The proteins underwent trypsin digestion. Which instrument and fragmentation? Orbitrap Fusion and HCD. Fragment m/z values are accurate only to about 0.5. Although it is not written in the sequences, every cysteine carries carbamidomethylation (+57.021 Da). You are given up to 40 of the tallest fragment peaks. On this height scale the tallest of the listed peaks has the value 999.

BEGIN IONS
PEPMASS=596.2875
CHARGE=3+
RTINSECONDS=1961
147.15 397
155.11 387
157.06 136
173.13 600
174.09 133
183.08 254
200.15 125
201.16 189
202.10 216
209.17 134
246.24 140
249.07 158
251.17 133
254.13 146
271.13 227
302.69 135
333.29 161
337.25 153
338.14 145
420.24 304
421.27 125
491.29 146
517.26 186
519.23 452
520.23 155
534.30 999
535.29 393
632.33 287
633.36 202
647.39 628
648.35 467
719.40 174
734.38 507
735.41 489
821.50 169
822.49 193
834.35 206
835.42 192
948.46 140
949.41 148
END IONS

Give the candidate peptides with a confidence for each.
{"EAAQHISDNSSINSSVK": "99%"}

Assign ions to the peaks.
- y1, 147.15
- y2, 246.24
- y3, 333.29
- y4, 420.24
- y5, 534.30
- y6, 647.39
- y7, 734.38
- y8, 821.50
- b2, 201.16
- b2-H2O, 183.08
- b3-H2O, 254.13
- b5-H2O, 519.23
- b6-H2O, 632.33
- b8-H2O, 834.35
- b9-H2O, 948.46
- b9-NH3, 949.41
- a2, 173.13
- y5 13C, 535.29

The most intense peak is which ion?
m/z 534.30, ion y5, the last 5 residues (NSSVK), charge 1+.

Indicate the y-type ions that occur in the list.
y1, y2, y3, y4, y5, y6, y7 and y8.

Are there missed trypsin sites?
Missed cleavages: none.

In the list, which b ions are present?
b2.